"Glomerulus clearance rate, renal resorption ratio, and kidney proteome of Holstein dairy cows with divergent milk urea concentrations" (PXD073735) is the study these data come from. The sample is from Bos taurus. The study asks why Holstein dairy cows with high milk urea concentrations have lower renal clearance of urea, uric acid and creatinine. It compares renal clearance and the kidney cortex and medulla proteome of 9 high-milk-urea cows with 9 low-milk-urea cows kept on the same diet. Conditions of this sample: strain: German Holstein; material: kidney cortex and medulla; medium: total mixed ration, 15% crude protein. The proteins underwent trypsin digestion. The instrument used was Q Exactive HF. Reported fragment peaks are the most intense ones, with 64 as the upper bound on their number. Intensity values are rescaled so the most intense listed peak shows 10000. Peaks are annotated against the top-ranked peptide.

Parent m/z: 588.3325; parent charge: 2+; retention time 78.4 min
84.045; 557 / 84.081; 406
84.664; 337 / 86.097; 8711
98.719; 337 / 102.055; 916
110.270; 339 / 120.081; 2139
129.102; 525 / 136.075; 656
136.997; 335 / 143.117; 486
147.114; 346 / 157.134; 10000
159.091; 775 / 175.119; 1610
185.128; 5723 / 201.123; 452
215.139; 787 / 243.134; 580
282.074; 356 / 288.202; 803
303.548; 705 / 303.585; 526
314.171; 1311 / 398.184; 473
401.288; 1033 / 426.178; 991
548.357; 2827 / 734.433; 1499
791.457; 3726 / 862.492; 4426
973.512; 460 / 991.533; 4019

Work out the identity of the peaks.
175.119 y1, 288.202 y2, 401.288 y3, 548.357 y4, 734.433 y5, 791.457 y6, 862.492 y7, 991.533 y8, 185.128 b2, 314.171 b3, 157.134 a2, 215.139 int. LE-CO, 243.134 int. LE, 84.045 imm(E-H2O), 86.097 imm(L/I), 102.055 imm(E), 120.081 imm(F), 159.091 imm(W)

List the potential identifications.
1. ALEAGWFLLR - secure, 99%

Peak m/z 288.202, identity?
m/z 288.202 is identified as y2, representing the last 2 residues (LR), charge 1+.

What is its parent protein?
N-acylglucosamine 2-epimerase (RENBP, Q2KIS1), residues 249 to 258.

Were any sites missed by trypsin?
No.

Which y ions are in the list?
y1, y2, y3, y4, y5, y6, y7 and y8.